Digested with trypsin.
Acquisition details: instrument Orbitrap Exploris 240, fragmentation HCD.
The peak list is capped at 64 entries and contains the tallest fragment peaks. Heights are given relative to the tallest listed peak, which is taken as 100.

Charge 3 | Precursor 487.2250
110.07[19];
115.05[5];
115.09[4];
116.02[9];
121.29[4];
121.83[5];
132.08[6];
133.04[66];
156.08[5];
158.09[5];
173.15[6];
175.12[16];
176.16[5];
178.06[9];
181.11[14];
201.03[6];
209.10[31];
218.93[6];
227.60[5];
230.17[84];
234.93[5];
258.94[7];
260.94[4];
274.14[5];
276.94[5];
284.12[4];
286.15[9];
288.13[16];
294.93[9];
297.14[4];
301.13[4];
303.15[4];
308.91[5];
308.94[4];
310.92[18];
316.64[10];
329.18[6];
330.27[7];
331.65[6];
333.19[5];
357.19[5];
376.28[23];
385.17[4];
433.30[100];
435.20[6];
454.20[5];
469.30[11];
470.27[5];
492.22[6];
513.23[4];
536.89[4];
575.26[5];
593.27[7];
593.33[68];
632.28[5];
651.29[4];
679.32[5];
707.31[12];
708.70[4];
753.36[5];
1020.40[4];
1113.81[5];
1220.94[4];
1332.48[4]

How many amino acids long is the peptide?
It contains 12 residues.

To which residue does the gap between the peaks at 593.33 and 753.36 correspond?
The gap comes to 160.03. The residue that fits is cysteine (C) with carbamidomethylation, residue mass 160.03.

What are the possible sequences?
HAPEGTGGC(+57.02)C(+57.02)GK(+229.16) (confident)

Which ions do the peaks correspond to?
110.07 = Imm-H; 115.05 = GG internal; 133.04 = Imm-C(cam); 181.11 = a(2); 209.10 = b(2); 230.17 = intact tag; 284.12 = PEG internal; 288.13 = b(6)-H2O(2+); 297.14 = b(6)(2+); 316.64 = b(7)-H2O(2+); 376.28 = y(1); 385.17 = PEGT internal; 433.30 = y(2); 435.20 = b(4); 492.22 = b(5); 575.26 = b(6)-H2O; 593.27 = b(6); 593.33 = y(3); 632.28 = b(7)-H2O; 679.32 = a(8); 707.31 = b(8); 753.36 = y(4)

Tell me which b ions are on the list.
b2, b4, b5, b6 and b8.